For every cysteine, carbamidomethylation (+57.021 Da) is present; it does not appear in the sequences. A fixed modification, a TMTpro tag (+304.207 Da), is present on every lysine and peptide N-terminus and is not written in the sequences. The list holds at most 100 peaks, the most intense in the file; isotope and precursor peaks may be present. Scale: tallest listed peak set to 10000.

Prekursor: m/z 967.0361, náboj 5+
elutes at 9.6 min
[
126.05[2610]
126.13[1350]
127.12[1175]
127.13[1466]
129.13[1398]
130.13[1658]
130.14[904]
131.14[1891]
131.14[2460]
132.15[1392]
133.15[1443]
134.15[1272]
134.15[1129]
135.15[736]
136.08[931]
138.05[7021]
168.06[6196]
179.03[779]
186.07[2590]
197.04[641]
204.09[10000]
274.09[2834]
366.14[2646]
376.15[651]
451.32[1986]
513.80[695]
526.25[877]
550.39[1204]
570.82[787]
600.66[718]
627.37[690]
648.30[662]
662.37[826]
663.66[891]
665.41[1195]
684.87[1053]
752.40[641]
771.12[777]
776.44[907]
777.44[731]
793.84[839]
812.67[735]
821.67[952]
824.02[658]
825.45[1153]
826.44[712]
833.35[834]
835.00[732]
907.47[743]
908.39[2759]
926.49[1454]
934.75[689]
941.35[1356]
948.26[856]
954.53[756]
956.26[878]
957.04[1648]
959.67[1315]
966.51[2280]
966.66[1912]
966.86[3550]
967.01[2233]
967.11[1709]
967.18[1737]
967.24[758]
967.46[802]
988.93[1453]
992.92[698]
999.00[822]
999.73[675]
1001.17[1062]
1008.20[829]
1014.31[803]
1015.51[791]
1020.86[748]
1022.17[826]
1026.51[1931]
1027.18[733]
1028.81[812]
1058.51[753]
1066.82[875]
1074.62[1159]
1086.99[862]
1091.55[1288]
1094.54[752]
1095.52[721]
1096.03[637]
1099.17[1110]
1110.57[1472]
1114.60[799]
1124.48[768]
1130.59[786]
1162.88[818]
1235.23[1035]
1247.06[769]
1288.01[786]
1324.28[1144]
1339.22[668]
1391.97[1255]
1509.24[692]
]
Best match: DGSIVIHNLDYSDN[Glycan:HexNAc4Hex4NeuAc1]GTFTCDVK selected as M+1 (0.90)
Modified residues: an N-glycan of composition HexNAc4Hex4NeuAc1 on N14
Elemental formula: C188[13C]14H319N35[15N]4O93S
Theoretical neutral mass: 4829.1503 Da
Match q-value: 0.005
Organism: Homo sapiens
Precursor neutral mass: 4830.144 Da (M+1 peak)
Explained peaks: reporter ion 126.13; reporter ion 127.12; reporter ion 127.13; reporter ion 129.13; reporter ion 130.13; reporter ion 130.14; reporter ion 131.14; reporter ion 131.14; reporter ion 132.15; reporter ion 133.15; reporter ion 134.15; reporter ion 134.15; reporter ion 135.15; Imm-Y 136.08; oxonium HexNAc fragment 138.05; oxonium HexNAc-2H2O 168.06; oxonium HexNAc-H2O 186.07; oxonium HexNAc 204.09; oxonium NeuAc-H2O 274.09; oxonium HexHexNAc 366.14; y1 451.32; b7^2 513.80; y2 550.39; b8^2 570.82; b9^2 627.37; y3 665.41; b10^2 684.87; b5 776.44; b5 M+1 777.44; y4 825.45; y5 926.49; y16-NH3^2 1086.99; Y1^3 1094.54; y16^2 1095.52; y16^2 M+1 1096.03; Y5^3 1324.28

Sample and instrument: Origin (species): Homo sapiens. The sample: run type: fraction series; material: spinal cord tissue; extract: high-pH reversed-phase peptide fraction; fraction: 60. The peptides result from digestion with trypsin. The spectra come from Orbitrap Astral, and fragmentation was by HCD.